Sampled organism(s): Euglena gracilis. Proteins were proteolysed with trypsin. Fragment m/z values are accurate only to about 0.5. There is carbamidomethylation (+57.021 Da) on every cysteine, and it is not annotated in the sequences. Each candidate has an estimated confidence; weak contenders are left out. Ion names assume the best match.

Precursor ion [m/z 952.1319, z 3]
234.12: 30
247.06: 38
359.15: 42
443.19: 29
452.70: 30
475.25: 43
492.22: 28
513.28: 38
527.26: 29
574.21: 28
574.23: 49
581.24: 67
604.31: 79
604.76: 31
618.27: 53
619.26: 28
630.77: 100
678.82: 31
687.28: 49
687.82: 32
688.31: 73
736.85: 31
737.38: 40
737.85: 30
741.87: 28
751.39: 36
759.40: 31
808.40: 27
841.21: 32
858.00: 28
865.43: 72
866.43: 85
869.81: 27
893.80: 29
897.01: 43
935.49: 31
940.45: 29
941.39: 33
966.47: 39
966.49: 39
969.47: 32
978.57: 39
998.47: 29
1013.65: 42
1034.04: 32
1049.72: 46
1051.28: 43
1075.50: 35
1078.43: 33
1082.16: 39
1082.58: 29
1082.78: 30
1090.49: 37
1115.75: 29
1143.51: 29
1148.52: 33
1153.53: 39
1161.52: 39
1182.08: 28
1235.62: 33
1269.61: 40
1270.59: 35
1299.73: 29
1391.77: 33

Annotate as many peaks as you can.
y2 at 234.12, b3 at 359.15, b4-NH3 at 443.19, y5 at 475.25, y6 at 604.31, b6 at 618.27, b6 isotope at 619.26, b14++ at 687.82, b15++ at 736.85, y15++ at 741.87, y7 at 751.39, y8 at 808.40, y9 at 865.43, y10 at 966.47, y22++ at 1075.50, b11 at 1090.49, b12-H2O at 1143.51, b12 at 1161.52, y13 at 1269.61, y13 isotope at 1270.59

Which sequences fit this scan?
NMITGTSQADAAVLVIDSTTGGFEAGISK (near certain, 99%)